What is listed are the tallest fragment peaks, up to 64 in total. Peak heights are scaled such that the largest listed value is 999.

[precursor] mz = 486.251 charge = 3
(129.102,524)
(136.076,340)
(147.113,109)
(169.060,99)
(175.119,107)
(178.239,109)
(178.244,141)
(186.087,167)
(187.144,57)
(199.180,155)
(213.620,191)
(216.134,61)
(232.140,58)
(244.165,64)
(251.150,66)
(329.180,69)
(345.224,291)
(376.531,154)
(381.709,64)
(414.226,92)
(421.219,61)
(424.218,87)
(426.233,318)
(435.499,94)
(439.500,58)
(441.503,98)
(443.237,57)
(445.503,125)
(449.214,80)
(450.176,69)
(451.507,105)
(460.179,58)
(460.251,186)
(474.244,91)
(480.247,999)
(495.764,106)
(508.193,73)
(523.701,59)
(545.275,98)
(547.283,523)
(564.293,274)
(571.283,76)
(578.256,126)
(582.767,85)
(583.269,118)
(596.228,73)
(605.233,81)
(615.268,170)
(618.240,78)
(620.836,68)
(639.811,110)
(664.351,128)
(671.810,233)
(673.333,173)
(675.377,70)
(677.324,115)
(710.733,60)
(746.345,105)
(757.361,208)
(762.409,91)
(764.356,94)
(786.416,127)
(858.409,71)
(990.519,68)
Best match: ESLHEVSKSDLGR
Match probability: 99%
Elemental formula: C60H101N19O23; Theoretical neutral mass: 1455.7318 Da; Intensity explained: 41%; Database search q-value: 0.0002; Protein's organism: Homo sapiens; Precursor neutral mass: 1455.731 Da; Order not shown by the fragments: E5-V6
Peak annotations:
175.12,y(1) +R
232.14,y(2) +G
345.22,y(3) +L
460.25,y(4) +D
547.28,y(5) +S
675.38,y(6) +K
762.41,y(7) +S
381.71,y(7) 2+
990.52,y(9) +EV
495.76,y(9) 2+
564.29,y(10) 2+ +H
376.53,y(10) 3+
620.84,y(11) 2+ +L
414.23,y(11) 3+
664.35,y(12) 2+ +S
443.24,y(12) 3+
449.21,b(4)-H2O
578.26,b(5)-H2O
677.32,b(6)-H2O
764.36,b(7)-H2O
480.25,p-H2O 3+

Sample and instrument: The sample is from Homo sapiens. Sample conditions: material: post mortem brain cortex. Proteolysis: trypsin. Precursors were fragmented using HCD; instrument: Orbitrap Fusion Lumos.